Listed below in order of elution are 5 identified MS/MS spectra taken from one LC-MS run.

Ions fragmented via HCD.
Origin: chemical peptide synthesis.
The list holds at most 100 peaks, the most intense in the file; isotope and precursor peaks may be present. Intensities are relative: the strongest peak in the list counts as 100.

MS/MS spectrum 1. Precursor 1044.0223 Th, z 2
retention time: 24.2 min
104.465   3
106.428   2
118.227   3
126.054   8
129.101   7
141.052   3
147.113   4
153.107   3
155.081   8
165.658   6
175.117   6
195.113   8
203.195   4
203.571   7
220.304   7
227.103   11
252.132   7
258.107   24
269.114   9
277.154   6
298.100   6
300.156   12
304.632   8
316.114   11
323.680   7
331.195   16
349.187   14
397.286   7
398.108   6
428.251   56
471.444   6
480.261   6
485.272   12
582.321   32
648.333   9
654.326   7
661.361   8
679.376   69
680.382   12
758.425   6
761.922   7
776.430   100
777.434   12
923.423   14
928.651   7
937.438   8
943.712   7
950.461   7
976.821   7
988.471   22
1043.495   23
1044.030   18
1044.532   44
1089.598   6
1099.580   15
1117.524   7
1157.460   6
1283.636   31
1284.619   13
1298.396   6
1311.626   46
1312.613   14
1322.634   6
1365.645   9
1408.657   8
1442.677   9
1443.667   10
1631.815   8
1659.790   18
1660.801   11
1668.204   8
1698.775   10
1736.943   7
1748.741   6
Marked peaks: y1 147.113, y3 331.195, y4 428.251, y5 485.272, y6 582.321, y7 679.376, y8 776.430, y11 1099.580, b9 988.471, b12 1311.626, b13 1408.657, b16 1659.790, y1-H2O 129.101, y7-H2O 661.361, y8-H2O 758.425, b3-H2O 258.107, parent++ 1044.030, int PG 155.081, int PP 195.113, int PE 227.103, int PPG 252.132, int PPPG 349.187, y7 13C 680.382, y8 13C 777.434, parent++ 13C 1044.532, b16 13C 1660.801
Top hit: SSTLGQEERPPEPPPGPPSK
Conf.: 0.90
Lower-ranked matches: nothing close
Formula: C90H143N25O32
Calculated mass: 2086.0331 Da
Intensity explained: 60%

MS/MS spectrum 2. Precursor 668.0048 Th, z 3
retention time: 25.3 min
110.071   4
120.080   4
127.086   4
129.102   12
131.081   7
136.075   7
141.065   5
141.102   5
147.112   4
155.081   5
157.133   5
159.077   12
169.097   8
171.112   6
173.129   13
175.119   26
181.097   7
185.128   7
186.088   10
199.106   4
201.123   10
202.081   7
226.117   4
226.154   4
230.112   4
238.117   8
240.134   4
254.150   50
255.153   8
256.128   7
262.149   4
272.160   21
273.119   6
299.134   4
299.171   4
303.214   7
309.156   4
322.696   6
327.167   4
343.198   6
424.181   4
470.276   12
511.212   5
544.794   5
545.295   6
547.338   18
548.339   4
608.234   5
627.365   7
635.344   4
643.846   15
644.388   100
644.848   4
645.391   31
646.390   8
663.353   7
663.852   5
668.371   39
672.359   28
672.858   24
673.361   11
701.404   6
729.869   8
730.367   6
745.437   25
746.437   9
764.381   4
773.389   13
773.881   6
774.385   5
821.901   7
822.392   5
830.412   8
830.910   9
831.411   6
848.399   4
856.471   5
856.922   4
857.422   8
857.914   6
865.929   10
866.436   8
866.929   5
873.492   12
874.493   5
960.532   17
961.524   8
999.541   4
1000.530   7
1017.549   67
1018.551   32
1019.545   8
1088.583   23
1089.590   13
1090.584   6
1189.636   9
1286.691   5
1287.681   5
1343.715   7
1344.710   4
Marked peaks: y1 175.119, y2 303.214, y4 547.338, y5 644.388, y5++ 322.696, y6 745.437, y7 873.492, y8 960.532, y9 1017.549, y10 1088.583, y10++ 544.794, y11 1189.636, y12 1286.691, y12++ 643.846, y13 1343.715, y13++ 672.359, y14++ 729.869, y15++ 773.389, y16++ 830.412, y17++ 865.929, b2 159.077, b3 272.160, b4 343.198, y5-NH3 627.365, y7-NH3 856.471, y9-H2O 999.541, y9-NH3 1000.530, y12-NH3++ 635.344, y13-H2O++ 663.353, y15-H2O++ 764.381, y16-NH3++ 821.901, y17-H2O++ 856.922, y17-NH3++ 857.422, b2-H2O 141.065, b3-H2O 254.150, a2 131.081, int GP-CO 127.086, int GP 155.081, int IA-CO 157.133, int PT-CO 171.112, int SI-CO 173.129, int PT-H2O 181.097, int IA 185.128, int AN 186.088, int PT 199.106, int SI 201.123, int NS 202.081, int QT 230.112, int GPT-H2O 238.117, int GPT 256.128, int ANS 273.119, int IAN 299.171, int QTP-H2O 309.156, int QTP 327.167, int PPFK 470.276, imm(F) 120.080, b3-H2O 13C 255.153, y10++ 13C 545.295, y4 13C 548.339, y5 13C 645.391, y5 13C2 646.390, y13-H2O++ 13C 663.852, y13++ 13C 672.858, y13++ 13C2 673.361, y14++ 13C 730.367, y6 13C 746.437, y16++ 13C 830.910, y16++ 13C2 831.411, y17++ 13C 866.436, y7 13C 874.493, y9 13C 1018.551, y10 13C 1089.590, y10 13C2 1090.584, y13 13C 1344.710
Top hit: ASIANSDGPTAGSQTPPFKR
Conf.: 0.99
Lower-ranked matches: nothing close
Formula: C85H136N26O30
Calculated mass: 2000.9916 Da
Intensity explained: 84%

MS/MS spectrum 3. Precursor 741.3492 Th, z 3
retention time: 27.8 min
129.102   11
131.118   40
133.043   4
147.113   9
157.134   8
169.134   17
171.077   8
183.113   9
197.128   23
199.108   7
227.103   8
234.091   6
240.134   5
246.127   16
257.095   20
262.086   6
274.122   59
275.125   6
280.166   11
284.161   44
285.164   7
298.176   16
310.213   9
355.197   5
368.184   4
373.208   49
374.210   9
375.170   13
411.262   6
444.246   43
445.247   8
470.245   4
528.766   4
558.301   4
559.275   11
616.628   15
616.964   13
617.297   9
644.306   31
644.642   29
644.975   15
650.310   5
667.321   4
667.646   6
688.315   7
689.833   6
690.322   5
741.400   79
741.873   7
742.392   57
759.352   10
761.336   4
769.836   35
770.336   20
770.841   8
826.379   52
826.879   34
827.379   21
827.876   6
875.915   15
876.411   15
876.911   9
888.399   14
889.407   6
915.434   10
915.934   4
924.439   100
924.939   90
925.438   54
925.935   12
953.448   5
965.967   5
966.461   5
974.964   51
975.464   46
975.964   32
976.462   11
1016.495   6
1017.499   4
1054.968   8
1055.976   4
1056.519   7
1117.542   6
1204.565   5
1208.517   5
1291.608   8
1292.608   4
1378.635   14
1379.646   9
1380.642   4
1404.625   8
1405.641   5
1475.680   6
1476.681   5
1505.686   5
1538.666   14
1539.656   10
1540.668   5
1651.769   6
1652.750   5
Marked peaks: y1 147.113, y3 373.208, y4 444.246, y5 559.275, y6 688.315, y7 759.352, y8 888.399, y9 1016.495, y10 1117.542, y11 1204.565, y12 1291.608, y13 1378.635, y14 1538.666, y14++ 769.836, y15++ 826.379, y16++ 875.915, y17++ 924.439, y17+++ 616.628, y18++ 974.964, y18+++ 650.310, b2 274.122, b3 375.170, y1-H2O 129.102, y3-H2O 355.197, y17-H2O++ 915.434, y18-H2O++ 965.967, a2 246.127, int PV-CO 169.134, int PV 197.128, int TP 199.108, int PE 227.103, int C(+57.02)T-CO 234.091, int C(+57.02)T 262.086, int TPV-H2O 280.166, int TPV 298.176, int PVI 310.213, int TPVI 411.262, int PVIC(+57.02) 470.245, int PVIC(+57.02)SS 644.306, imm(C(cam)) 133.043, b2 13C 275.125, y3 13C 374.210, y4 13C 445.247, y17+++ 13C 616.964, y17+++ 13C2 617.297, y14++ 13C 770.336, y14++ 13C2 770.841, y15++ 13C 826.879, y15++ 13C2 827.379, y15++ 13C3 827.876, y16++ 13C 876.411, y16++ 13C2 876.911, y8 13C 889.407, y17-H2O++ 13C 915.934, y17++ 13C 924.939, y17++ 13C2 925.438, y17++ 13C3 925.935, y18-H2O++ 13C 966.461, y18++ 13C 975.464, y18++ 13C2 975.964, y18++ 13C3 976.462, y9 13C 1017.499, y12 13C 1292.608, y13 13C 1379.646, y13 13C2 1380.642, y14 13C 1539.656, y14 13C2 1540.668
Top hit: LC(+57.02)TPVIC(+57.02)SSSTKEAEDAPEK
Conf.: 0.99
Lower-ranked matches: nothing close
Formula: C91H152N24O36S2
Calculated mass: 2221.0242 Da
Intensity explained: 73%

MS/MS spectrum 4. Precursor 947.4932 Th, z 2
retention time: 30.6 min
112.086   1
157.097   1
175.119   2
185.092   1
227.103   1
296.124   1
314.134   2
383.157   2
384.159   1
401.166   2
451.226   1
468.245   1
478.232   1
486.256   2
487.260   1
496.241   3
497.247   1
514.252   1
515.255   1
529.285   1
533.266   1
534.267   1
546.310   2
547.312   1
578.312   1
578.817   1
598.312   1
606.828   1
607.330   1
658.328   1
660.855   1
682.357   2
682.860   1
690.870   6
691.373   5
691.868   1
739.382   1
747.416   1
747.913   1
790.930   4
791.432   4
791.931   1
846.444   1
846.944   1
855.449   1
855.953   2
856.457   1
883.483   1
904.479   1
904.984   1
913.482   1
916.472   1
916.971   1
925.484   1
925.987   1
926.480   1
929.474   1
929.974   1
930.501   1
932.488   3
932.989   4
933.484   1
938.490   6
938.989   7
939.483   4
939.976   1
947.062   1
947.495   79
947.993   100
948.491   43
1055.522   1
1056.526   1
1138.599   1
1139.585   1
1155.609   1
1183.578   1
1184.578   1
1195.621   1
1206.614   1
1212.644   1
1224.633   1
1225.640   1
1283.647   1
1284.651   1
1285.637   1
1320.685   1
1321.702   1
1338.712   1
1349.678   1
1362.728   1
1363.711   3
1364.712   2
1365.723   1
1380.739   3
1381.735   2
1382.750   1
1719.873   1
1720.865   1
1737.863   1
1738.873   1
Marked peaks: y1 175.119, y5 546.310, y9 930.501, y12 1155.609, y12++ 578.312, y13 1212.644, y13++ 606.828, y15 1380.739, y15++ 690.870, y16++ 747.416, y17++ 790.930, y18++ 855.449, b2 185.092, b3 314.134, b4 401.166, b5 514.252, b19 1719.873, y5-NH3 529.285, y6-NH3 658.328, y9-NH3 913.482, y12-NH3 1138.599, y13-NH3 1195.621, y13-NH3++ 598.312, y15-H2O 1362.728, y15-NH3 1363.711, y15-NH3++ 682.357, y18-H2O++ 846.444, b3-H2O 296.124, b4-H2O 383.157, b5-H2O 496.241, a2 157.097, a5 486.256, parent-H2O++ 938.490, parent++ 947.495, int PE 227.103, imm(R-NH3) 112.086, b4-H2O 13C 384.159, a5 13C 487.260, b5-H2O 13C 497.247, b5 13C 515.255, y5 13C 547.312, y12++ 13C 578.817, y13++ 13C 607.330, y15-NH3++ 13C 682.860, y15++ 13C 691.373, y15++ 13C2 691.868, y16++ 13C 747.913, y17++ 13C 791.432, y17++ 13C2 791.931, y18-H2O++ 13C 846.944, y18++ 13C 855.953, y18++ 13C2 856.457, parent-H2O++ 13C 938.989, parent-H2O++ 13C2 939.483, parent++ 13C 947.993, parent++ 13C2 948.491, y15-NH3 13C 1364.712, y15-NH3 13C2 1365.723, y15 13C 1381.735, y15 13C2 1382.750, b19 13C 1720.865
Top hit: SPESLPAGPGAAALEGGTRR
Conf.: 0.99
Lower-ranked matches: nothing close
Formula: C79H132N26O28
Calculated mass: 1892.9704 Da
Intensity explained: 92%

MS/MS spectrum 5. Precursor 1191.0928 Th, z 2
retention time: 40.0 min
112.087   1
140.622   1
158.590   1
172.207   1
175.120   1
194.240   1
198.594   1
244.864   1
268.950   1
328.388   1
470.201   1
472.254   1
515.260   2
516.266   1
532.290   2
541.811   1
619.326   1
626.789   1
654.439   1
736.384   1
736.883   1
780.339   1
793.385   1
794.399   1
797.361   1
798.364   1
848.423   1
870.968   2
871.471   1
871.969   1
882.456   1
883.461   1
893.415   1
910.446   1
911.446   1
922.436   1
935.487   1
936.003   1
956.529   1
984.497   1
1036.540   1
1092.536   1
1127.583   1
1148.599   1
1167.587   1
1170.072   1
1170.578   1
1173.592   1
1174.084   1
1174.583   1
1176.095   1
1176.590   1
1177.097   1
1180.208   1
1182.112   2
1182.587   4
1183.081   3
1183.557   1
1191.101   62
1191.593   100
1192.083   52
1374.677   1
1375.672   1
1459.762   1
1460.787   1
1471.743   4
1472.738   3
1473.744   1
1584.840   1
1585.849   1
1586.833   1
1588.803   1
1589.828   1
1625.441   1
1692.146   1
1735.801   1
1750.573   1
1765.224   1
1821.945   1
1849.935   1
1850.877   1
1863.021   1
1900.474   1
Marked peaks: y1 175.120, y4 532.290, y5 619.326, y7 793.385, y8 922.436, y12 1374.677, y13 1471.743, y13++ 736.384, y14 1584.840, y15++ 870.968, y16++ 935.487, b6 797.361, b7 910.446, b12 1459.762, b13 1588.803, y4-NH3 515.260, b6-NH3 780.339, b7-NH3 893.415, a7 882.456, parent-NH3++ 1182.587, parent++ 1191.101, imm(R-NH3) 112.087, y4-NH3 13C 516.266, y13++ 13C 736.883, b6 13C 798.364, y15++ 13C 871.471, y15++ 13C2 871.969, a7 13C 883.461, b7 13C 911.446, parent-NH3++ 13C 1183.081, parent++ 13C 1191.593, y12 13C 1375.672, y13 13C 1472.738, y13 13C2 1473.744, y14 13C 1585.849
Top hit: YFSNERIPPIIEESSSPPYR
Conf.: 0.99
Lower-ranked matches: nothing close
Formula: C108H161N27O34
Calculated mass: 2380.1699 Da
Intensity explained: 73%